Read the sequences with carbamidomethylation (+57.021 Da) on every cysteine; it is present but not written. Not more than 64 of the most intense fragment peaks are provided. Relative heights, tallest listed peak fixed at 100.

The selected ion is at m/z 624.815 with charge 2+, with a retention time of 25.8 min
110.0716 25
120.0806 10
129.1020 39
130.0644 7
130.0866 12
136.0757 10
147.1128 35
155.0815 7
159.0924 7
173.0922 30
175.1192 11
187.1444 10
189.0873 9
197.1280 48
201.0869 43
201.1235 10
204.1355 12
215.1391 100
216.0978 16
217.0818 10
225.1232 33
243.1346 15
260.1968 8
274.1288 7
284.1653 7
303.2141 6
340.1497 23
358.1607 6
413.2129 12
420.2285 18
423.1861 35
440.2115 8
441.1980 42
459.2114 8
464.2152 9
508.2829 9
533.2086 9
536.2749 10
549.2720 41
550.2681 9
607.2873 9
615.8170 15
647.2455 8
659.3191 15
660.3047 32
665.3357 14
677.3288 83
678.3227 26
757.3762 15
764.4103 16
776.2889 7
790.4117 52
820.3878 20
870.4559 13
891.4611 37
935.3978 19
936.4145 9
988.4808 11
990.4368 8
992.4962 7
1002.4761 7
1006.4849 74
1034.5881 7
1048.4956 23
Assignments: y1-H2O = 129.1020, y1-NH3 = 130.0866, y1 = 147.1128, internal DT-CO = 189.0873, a2 = 215.1391, internal DT = 217.0818, b2-H2O = 225.1232, b2 = 243.1346, y2 = 260.1968, b3-H2O = 340.1497, b3 = 358.1607, y3 = 420.2285, b4-H2O = 441.1980, b4 = 459.2114, y4 = 549.2720, y5-H2O = 659.3191, y5-NH3 = 660.3047, y5 = 677.3288, y6 = 790.4117, y7 = 891.4611, y8-H2O = 988.4808, y8 = 1006.4849
Possible sequences:
#1 ELDTIQECIK (very likely, 90%)
Chemical formula: C52H89N13O20S
Theoretical neutral mass: 1247.6068 Da
Precursor neutral mass: 1247.615 Da
Order not shown by the fragments: E1-L2

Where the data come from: Sample origin: Homo sapiens. Conditions of this sample: material: cell lysate affinity pull-down. The enzyme used for digestion was trypsin. Fragmentation by HCD; spectra measured on Q Exactive Plus.